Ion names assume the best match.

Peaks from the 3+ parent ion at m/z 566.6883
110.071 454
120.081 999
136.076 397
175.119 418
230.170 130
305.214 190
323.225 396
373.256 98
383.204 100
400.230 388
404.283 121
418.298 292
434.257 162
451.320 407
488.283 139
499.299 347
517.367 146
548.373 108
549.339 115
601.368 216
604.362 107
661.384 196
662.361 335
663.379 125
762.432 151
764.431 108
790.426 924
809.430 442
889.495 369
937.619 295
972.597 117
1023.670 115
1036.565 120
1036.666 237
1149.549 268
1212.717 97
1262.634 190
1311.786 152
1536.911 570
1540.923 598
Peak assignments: y1 (175.119) | whole tag (305.214) | y8 (937.619) | b7 (1212.717) | b8 (1311.786)
Peptide call: (+304.21)-NWRPQLLVLVR
Reliability: very likely
PTMs: a TMTpro tag on the N-terminus
Calculated mass: 1697.0425 Da
Mass error: +0.3 ppm
Share of listed intensity explained: 10%
Bonds covered: 4 of 10
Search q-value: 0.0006
Species: Rattus norvegicus
Neutral mass: 1697.043 Da

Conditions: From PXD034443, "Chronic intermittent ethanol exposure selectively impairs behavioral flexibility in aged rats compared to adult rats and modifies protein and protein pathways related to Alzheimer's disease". Sample: Rattus norvegicus. The sample: material: hippocampus; time: aged (70 weeks old at start); tmt mix: ethanol gavage and water gavage rats; fraction: 24. Peptides were produced with trypsin as the protease. The instrument in this experiment was Q Exactive HF.